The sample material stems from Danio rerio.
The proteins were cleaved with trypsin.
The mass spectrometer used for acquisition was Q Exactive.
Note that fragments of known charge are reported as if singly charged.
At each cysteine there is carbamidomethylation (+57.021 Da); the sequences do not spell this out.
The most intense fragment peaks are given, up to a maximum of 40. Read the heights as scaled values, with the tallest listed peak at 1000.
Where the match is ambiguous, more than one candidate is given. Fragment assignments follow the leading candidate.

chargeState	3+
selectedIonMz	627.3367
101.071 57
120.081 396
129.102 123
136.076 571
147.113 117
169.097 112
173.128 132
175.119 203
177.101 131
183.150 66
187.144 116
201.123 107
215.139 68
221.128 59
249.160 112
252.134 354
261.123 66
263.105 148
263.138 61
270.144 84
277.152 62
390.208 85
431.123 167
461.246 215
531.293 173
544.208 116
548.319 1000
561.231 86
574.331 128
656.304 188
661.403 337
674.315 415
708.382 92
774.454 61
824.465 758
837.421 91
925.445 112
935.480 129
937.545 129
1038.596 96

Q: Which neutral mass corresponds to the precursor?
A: 1878.988 Da, calculated as (m/z − 1.00728) × 3.

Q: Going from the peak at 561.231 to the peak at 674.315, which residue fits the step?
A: Subtraction gives 113.084, which matches the residue mass of leucine or isoleucine (L/I) (113.084).

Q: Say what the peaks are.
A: 175.119 is y1, 548.319 is y4, 661.403 is y5, 824.465 is y6, 937.545 is y7, 1038.596 is y8, 561.231 is b5, 674.315 is b6, 531.293 is y4-NH3, 431.123 is b4-NH3, 544.208 is b5-NH3, 656.304 is b6-H2O, 925.445 is b9-H2O, 101.071 is a1, 169.097 is internal-PA, 187.144 is internal-TL-CO, 215.139 is internal-TL, 249.160 is internal-LY-CO, 252.134 is internal-PAT-H2O, 261.123 is internal-PY, 270.144 is internal-PAT, 277.152 is internal-LY, 136.076 is imm Y

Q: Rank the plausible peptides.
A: QM(+15.99)GDLLPATLYIPYLR [99%]